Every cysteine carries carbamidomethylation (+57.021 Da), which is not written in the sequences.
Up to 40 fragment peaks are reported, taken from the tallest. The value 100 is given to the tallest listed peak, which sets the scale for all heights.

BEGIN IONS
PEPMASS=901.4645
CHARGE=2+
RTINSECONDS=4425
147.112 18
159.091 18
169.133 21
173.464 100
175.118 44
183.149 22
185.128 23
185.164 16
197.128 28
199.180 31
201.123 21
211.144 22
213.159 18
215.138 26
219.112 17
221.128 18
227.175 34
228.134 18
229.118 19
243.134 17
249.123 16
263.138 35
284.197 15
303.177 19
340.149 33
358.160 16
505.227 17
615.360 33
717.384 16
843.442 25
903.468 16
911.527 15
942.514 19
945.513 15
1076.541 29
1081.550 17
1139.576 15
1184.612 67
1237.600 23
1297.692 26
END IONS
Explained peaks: 263.14: y2; 615.36: y5; 843.44: y7; 942.51: y8; 1184.61: y11; 1297.69: y12; 243.13: b2; 358.16: b3; 505.23: b4; 340.15: b3-H2O; 215.14: a2
Suggested sequence: EIDFLGNAVNNPVRPF
Confidence in the match: secure, 99%
Formula: C82H124N22O24
Calculated mass: 1800.9159 Da
Mass error: -0.8 ppm
Explained intensity: 31%
Measured neutral mass: 1800.914 Da
Cleavage: one end was not made by the enzyme
Order not fixed by the main ion series: E1-I2, G6-A8, P12-R14, P15-F16

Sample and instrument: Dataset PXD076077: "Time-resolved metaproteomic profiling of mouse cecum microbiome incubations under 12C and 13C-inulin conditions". Proteins were subjected to digestion with trypsin. The instrument in this experiment was Orbitrap Fusion; ions were fragmented by HCD.